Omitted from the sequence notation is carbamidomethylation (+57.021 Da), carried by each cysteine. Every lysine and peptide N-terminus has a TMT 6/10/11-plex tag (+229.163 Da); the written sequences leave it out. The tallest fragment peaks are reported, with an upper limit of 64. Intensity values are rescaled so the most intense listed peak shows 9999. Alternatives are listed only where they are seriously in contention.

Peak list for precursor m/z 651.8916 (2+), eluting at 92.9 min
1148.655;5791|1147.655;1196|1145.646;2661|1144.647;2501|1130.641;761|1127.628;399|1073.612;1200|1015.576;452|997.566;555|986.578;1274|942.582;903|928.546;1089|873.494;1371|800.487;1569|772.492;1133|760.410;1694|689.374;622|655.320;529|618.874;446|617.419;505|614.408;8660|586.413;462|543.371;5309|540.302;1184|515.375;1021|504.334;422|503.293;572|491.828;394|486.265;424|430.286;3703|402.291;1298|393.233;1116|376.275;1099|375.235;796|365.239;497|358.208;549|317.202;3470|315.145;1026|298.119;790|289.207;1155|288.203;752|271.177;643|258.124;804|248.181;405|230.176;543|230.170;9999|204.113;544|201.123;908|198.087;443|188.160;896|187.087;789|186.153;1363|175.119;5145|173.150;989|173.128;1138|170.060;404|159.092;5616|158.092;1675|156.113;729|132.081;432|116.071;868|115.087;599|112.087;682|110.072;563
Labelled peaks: 112.09 (immonium R-NH3) | 158.09 (y1-NH3) | 159.09 (immonium W) | 173.13 (SL-CO internal) | 175.12 (y1) | 201.12 (SL internal) | 230.17 (intact tag) | 258.12 (AW internal) | 271.18 (y2-NH3) | 288.20 (y2) | 289.21 (a1) | 315.15 (WQ internal) | 317.20 (b1) | 358.21 (y3-NH3) | 375.24 (y3) | 402.29 (a2) | 430.29 (b2) | 486.27 (y4-NH3) | 503.29 (y4) | 515.38 (a3) | 543.37 (b3) | 586.41 (a4) | 614.41 (b4) | 689.37 (y5) | 760.41 (y6) | 772.49 (a5) | 800.49 (b5) | 873.49 (y7) | 928.55 (b6) | 986.58 (y8) | 997.57 (b7-H2O) | 1015.58 (b7)
Top candidate: SLLAWQSLR, probability 99%
Mods: only the fixed ones
Formula: C57[13C]4H100N15[15N]O15
Backbone bonds with an ion: 8 of 8
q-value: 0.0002
Source protein: Plectin (PLEC, Q15149)
Position in protein: 1029-1037
Observed mass: 1301.769 Da
Order not fixed by the main ion series: none

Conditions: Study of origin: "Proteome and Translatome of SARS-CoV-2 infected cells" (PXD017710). Species sampled: Homo sapiens. The sample: run type: fraction series; material: cells; fraction: 8. Protein digestion was performed with trypsin. Instrument: Q Exactive HF, HCD.